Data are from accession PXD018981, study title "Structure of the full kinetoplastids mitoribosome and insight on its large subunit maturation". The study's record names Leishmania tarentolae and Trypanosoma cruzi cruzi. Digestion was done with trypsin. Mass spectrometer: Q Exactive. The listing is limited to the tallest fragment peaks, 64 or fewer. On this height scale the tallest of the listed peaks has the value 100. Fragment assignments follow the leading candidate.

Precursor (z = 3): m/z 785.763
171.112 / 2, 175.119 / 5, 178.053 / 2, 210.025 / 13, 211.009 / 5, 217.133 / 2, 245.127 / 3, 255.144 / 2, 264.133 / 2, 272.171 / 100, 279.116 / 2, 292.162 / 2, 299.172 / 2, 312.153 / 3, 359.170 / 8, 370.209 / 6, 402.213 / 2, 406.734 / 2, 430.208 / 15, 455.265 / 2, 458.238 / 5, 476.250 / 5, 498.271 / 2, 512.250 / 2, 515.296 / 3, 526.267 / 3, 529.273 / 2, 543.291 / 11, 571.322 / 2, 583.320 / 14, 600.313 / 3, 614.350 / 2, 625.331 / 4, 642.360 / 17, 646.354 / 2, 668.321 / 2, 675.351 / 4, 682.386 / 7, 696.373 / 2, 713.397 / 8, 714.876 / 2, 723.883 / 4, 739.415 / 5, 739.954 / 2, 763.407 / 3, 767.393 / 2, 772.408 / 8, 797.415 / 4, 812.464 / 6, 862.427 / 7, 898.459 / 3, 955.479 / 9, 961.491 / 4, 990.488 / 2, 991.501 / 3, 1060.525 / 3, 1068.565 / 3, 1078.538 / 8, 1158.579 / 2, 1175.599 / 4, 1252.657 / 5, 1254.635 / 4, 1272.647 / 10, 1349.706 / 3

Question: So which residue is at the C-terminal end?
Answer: Arginine, written R.

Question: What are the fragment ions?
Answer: 175.119 [y1 +R]; 272.171 [y2 +P]; 583.320 [y5 +PVD]; 292.162 [y5^2]; 682.386 [y6 +V]; 797.415 [y7 +D]; 898.459 [y8 +T]; 955.479 [y9 +G]; 1068.565 [y10 +I]; 1252.657 [y12 +PS]; 1349.706 [y13 +P]; 675.351 [y13^2]; 723.883 [y14^2 +P]; 772.408 [y15^2 +P]; 171.112 [b2 +AV]; 529.273 [b5 +PFN]; 600.313 [b6 +A]; 713.397 [b7 +I]; 812.464 [b8 +V]; 255.144 [y2-NH3]; 526.267 [y10-NH3^2]; 714.876 [y14-H2O^2]; 763.407 [y15-H2O^2]; 512.250 [b5-NH3]; 696.373 [b7-NH3]; 217.133 [int. PF-CO]; 245.127 [int. PF]; 299.172 [int. NAI]; 312.153 [int. DVP]; 359.170 [int. PFN]; 430.208 [int. PFNA]; 458.238 [int. VPFN]; 476.250 [int. PPPPS]; 543.291 [int. PFNAI]; 642.360 [int. PFNAIV]

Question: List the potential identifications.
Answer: AVPFNAIVPPPPSIGTDVPVDPR (99%)

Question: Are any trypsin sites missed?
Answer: Zero missed sites.

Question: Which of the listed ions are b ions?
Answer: b2, b5, b6, b7 and b8.

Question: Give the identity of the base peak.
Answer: The peak at m/z 272.171 belongs to y2, i.e. the last 2 residues (PR), charge 1+.